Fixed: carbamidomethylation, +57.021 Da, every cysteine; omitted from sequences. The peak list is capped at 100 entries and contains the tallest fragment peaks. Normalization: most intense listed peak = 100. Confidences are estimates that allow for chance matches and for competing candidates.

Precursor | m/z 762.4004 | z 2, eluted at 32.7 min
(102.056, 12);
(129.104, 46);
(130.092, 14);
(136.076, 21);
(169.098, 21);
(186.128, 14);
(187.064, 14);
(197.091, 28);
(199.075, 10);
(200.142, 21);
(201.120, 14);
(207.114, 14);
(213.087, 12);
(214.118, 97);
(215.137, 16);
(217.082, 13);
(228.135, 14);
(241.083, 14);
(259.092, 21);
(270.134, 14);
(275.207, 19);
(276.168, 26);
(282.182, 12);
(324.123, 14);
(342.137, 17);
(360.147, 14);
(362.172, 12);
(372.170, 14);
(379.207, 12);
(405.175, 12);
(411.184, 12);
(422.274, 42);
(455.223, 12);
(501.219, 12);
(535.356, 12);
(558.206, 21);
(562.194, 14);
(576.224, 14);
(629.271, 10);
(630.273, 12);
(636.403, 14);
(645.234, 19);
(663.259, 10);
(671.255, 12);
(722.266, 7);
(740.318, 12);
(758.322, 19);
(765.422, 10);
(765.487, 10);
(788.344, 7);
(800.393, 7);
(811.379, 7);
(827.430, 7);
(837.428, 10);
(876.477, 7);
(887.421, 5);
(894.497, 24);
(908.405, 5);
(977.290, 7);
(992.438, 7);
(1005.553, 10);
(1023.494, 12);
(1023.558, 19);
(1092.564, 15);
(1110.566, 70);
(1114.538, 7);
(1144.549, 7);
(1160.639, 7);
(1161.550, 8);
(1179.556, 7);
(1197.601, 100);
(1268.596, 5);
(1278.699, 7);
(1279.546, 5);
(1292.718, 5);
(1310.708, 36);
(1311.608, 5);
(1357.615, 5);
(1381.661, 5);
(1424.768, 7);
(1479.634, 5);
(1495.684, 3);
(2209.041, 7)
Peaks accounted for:
* 275.207 = y2
* 422.274 = y3
* 535.356 = y4
* 636.403 = y5
* 894.497 = y7
* 1110.566 = y9
* 1197.601 = y10
* 214.118 = b2
* 876.477 = y7-H2O
* 1092.564 = y9-H2O
* 197.091 = b2-NH3
* 102.056 = Imm-E
Best match: VNLSSEEETLFKK
Assignment confidence: secure, 99%
Modifications: none
Chemical formula: C67H110N16O24
Error: -1.1 ppm
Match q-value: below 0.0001
From protein: L-lactate dehydrogenase (LDHC, G1TIS1)
Species: Oryctolagus cuniculus

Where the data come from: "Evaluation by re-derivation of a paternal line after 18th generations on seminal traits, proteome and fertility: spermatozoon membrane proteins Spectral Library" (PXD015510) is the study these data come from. Sample organism: Oryctolagus cuniculus cuniculus. Recorded for this sample: strain: paternal line R; material: spermatozoa. Protease: trypsin. Which instrument? TripleTOF 5600.